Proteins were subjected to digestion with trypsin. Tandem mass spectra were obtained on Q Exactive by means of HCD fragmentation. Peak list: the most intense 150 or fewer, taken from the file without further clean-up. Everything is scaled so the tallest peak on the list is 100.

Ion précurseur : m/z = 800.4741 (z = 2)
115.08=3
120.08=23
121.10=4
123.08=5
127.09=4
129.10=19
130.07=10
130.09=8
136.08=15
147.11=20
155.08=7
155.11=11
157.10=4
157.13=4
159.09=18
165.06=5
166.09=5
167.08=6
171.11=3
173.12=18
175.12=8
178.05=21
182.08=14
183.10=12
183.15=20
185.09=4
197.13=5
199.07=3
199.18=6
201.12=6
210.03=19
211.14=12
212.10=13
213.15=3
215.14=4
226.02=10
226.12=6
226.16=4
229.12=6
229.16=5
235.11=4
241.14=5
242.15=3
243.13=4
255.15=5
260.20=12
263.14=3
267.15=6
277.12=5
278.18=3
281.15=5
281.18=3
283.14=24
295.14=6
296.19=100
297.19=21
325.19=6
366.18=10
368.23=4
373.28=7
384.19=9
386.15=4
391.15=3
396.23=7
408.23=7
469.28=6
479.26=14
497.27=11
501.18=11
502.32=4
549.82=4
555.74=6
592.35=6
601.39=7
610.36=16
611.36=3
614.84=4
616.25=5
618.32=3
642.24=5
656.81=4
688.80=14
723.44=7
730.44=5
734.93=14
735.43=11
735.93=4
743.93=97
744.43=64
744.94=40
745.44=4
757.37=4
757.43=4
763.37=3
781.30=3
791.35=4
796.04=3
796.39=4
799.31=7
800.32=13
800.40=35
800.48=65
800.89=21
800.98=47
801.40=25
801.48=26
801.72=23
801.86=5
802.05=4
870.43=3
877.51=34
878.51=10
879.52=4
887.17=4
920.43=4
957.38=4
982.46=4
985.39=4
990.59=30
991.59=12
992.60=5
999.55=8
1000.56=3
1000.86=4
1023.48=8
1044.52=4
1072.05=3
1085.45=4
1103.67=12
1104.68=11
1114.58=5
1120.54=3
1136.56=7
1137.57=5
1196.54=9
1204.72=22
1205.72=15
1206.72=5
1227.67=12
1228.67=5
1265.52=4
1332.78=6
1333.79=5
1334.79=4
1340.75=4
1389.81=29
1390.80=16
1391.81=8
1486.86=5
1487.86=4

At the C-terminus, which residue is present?
Lysine [K].

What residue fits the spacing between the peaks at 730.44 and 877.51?
The two peaks differ by 147.07; this matches phenylalanine (F), residue mass 147.07.

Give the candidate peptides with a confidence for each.
IPGGATLIFEVELLK [very strong]

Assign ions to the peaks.
120.08 Imm-F, 127.09 int. PG-CO, 129.10 y1-H2O, 130.09 y1-NH3, 147.11 y1, 155.08 int. PG, 183.15 a2, 197.13 int. TL-H2O, 201.12 int. EV-CO, 211.14 b2, 212.10 int. PGG, 215.14 int. TL, 229.12 int. EV, 243.13 int. EL, 260.20 y2, 277.12 int. FE, 283.14 int. PGGA, 297.19 a4, 325.19 b4, 368.23 a5, 373.28 y3, 384.19 int. PGGAT, 396.23 b5, 469.28 a6, 479.26 b6-H2O, 497.27 b6, 502.32 y4, 592.35 b7-H2O, 601.39 y5, 610.36 b7, 611.36 b7 isotope, 723.44 b8, 730.44 y6, 734.93 y14-H2O++, 735.43 y14-H2O++ isotope, 735.93 y14-H2O++ 2nd isotope, 743.93 y14++, 744.43 y14++ isotope, 744.94 y14++ 2nd isotope, 745.44 y14++ 3rd isotope, 800.48 precursor++, 800.98 precursor++ isotope, 801.48 precursor++ 2nd isotope, 877.51 y7, 878.51 y7 isotope, 879.52 y7 2nd isotope, 990.59 y8, 991.59 y8 isotope, 992.60 y8 2nd isotope, 999.55 b10, 1000.56 b10 isotope, 1103.67 y9, 1104.68 y9 isotope, 1204.72 y10, 1205.72 y10 isotope, 1206.72 y10 2nd isotope, 1227.67 b12, 1228.67 b12 isotope, 1332.78 y12, 1333.79 y12 isotope, 1334.79 y12 2nd isotope, 1340.75 b13, 1389.81 y13, 1390.80 y13 isotope, 1391.81 y13 2nd isotope, 1486.86 y14, 1487.86 y14 isotope

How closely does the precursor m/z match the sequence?
Taking 800.4714 as the calculated m/z, the error equals +3.3 ppm.

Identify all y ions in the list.
y1, y2, y3, y4, y5, y6, y7, y8, y9, y10, y12, y13 and y14.